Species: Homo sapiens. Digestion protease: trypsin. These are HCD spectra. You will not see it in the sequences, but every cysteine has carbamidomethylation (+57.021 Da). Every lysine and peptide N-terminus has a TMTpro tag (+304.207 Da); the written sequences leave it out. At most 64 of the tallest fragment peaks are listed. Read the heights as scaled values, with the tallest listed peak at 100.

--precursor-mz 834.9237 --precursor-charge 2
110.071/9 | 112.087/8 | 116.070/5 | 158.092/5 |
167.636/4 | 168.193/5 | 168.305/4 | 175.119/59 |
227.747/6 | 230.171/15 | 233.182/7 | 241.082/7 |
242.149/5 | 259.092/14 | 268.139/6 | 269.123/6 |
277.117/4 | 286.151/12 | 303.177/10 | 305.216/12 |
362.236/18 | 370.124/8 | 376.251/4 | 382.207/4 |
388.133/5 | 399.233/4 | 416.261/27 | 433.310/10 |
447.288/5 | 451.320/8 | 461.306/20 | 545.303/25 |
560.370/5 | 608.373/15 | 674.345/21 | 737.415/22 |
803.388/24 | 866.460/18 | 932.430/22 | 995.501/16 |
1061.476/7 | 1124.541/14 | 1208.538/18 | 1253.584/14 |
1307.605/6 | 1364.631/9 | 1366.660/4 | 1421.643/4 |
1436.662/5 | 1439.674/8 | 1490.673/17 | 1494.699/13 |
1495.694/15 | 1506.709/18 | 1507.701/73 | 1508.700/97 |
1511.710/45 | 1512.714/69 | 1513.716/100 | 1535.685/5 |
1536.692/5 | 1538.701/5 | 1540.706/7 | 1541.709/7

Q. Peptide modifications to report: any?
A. The answer is no.

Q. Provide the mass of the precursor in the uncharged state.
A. 1667.833 Da, calculated as (m/z − 1.00728) × 2.

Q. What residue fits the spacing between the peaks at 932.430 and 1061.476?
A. The step is 129.046; glutamate (E) has residue mass 129.043 and matches it.

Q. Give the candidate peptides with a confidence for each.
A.
#1 GVFEEEEELQR - 99%

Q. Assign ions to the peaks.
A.
| m/z | ion |
|---|---|
| 112.09 | imm(R-NH3) |
| 158.09 | y1-NH3 |
| 175.12 | y1 |
| 286.15 | y2-NH3 |
| 303.18 | y2 |
| 305.22 | cleaved tag |
| 362.24 | b1 |
| 370.12 | int(EEE-H2O) |
| 388.13 | int(EEE) |
| 399.23 | y3-NH3 |
| 416.26 | y3 |
| 433.31 | a2 |
| 461.31 | b2 |
| 545.30 | y4 |
| 608.37 | b3 |
| 674.35 | y5 |
| 737.42 | b4 |
| 803.39 | y6 |
| 866.46 | b5 |
| 932.43 | y7 |
| 995.50 | b6 |
| 1061.48 | y8 |
| 1124.54 | b7 |
| 1208.54 | y9 |
| 1253.58 | b8 |
| 1307.61 | y10 |
| 1366.66 | b9 |

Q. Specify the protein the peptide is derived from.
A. Poly(A) polymerase alpha (PAPOLA, P51003), residues 50 to 60; number of other genes with the same peptide: 1.

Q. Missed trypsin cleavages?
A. Zero.

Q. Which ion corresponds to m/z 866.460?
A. Ion: b5. m/z: 866.460. Corresponds to the first 5 residues (GVFEE), charge 1+.

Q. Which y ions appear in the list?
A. y1, y2, y3, y4, y5, y6, y7, y8, y9 and y10.